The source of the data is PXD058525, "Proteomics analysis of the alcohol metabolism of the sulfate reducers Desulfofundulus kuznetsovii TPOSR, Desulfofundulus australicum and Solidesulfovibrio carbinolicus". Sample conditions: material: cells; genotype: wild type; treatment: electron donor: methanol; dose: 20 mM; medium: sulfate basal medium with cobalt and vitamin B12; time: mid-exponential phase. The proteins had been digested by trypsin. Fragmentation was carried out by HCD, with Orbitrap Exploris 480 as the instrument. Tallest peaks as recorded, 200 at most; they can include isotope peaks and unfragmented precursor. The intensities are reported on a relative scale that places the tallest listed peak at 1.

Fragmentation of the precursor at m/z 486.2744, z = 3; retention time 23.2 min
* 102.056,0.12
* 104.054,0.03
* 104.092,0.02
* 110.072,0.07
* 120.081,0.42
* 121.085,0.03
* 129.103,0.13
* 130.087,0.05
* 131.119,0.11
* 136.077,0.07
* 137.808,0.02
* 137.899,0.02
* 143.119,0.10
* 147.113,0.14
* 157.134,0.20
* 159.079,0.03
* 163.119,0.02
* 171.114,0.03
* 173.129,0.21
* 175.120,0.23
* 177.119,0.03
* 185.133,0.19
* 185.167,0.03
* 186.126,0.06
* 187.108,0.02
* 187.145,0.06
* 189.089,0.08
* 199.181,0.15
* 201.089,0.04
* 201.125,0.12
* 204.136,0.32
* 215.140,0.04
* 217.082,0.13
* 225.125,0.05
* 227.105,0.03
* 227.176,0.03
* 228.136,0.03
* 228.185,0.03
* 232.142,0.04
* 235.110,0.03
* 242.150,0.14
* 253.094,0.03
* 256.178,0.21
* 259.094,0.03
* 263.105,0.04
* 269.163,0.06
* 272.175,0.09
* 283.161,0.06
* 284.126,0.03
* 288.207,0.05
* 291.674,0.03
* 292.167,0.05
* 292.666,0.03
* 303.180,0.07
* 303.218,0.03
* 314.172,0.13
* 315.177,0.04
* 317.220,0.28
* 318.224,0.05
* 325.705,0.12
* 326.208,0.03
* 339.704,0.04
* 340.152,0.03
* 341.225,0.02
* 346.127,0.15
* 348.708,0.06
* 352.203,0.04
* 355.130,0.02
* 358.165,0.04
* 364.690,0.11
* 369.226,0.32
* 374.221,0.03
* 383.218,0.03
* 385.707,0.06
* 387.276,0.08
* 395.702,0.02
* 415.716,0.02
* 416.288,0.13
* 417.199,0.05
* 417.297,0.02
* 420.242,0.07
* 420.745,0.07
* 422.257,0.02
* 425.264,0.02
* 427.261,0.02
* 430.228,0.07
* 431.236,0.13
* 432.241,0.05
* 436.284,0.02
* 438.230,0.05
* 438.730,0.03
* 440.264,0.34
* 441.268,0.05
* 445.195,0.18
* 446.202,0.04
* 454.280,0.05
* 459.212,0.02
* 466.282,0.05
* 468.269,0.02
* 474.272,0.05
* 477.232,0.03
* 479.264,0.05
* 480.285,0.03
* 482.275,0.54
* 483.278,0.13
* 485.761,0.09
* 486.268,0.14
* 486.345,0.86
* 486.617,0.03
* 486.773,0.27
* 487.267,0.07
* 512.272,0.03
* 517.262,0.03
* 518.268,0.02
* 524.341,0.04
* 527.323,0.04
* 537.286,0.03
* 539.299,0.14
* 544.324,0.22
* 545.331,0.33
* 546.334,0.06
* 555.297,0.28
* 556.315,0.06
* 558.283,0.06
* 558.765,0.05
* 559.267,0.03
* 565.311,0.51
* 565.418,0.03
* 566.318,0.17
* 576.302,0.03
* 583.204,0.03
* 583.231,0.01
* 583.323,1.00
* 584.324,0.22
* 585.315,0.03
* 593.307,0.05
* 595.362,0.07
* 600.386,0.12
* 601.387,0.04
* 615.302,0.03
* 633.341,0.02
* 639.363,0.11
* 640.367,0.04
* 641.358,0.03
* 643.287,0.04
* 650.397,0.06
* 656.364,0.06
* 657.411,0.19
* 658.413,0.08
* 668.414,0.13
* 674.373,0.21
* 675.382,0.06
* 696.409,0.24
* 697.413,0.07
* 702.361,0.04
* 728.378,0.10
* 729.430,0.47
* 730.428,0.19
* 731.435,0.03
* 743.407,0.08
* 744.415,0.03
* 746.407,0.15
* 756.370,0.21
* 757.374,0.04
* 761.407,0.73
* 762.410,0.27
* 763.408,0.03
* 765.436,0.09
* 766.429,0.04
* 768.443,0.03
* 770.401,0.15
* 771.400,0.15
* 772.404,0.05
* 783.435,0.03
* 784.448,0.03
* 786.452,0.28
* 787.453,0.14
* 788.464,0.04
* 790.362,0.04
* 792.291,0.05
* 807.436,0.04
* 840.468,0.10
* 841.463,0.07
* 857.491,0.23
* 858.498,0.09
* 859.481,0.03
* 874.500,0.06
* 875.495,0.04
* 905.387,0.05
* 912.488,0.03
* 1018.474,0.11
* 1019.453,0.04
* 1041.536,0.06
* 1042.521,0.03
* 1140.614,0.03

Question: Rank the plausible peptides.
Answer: RVPETLSEEVIGK
Est. probability: 0.99

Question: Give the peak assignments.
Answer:
imm(E) 102.056
b2-NH3++ 120.081
y1-H2O 129.103
y1-NH3 130.087
y1 147.113
b3++ 177.119
y2-H2O 186.126
y2-NH3 187.108
y2 204.136
a2 228.185
b2 256.178
b5-H2O++ 283.161
b5++ 292.167
b5++ iso1 292.666
y3 317.220
y3 iso1 318.224
b6-H2O++ 339.704
int. EEV-H2O 340.152
int. SEE 346.127
b6++ 348.708
int. EEV 358.165
b7-H2O++ 383.218
y4 416.288
int. SEEV 445.195
int. SEEV iso1 446.202
a4 454.280
int. LSEE 459.212
y9-H2O++ 479.264
b4 482.275
b4 iso1 483.278
y5-H2O 527.323
y5 545.331
y5 iso1 546.334
b5-H2O 565.311
b5-H2O iso1 566.318
b5 583.323
b5 iso1 584.324
y6-H2O 656.364
a6 668.414
y6 674.373
y6 iso1 675.382
b6 696.409
b6 iso1 697.413
y7 761.407
y7 iso1 762.410
y7 iso2 763.408
b7-H2O 765.436
b7 783.435
y8 874.500
b8 912.488
b9 1041.536
Probably mixed in: LAELLQAGR (2+, m/z 485.79): y1 175.120, y2 232.142, y3 303.180, b3 314.172, y4 431.236, y5 544.324, y6 657.411, y7 786.452, y8 857.491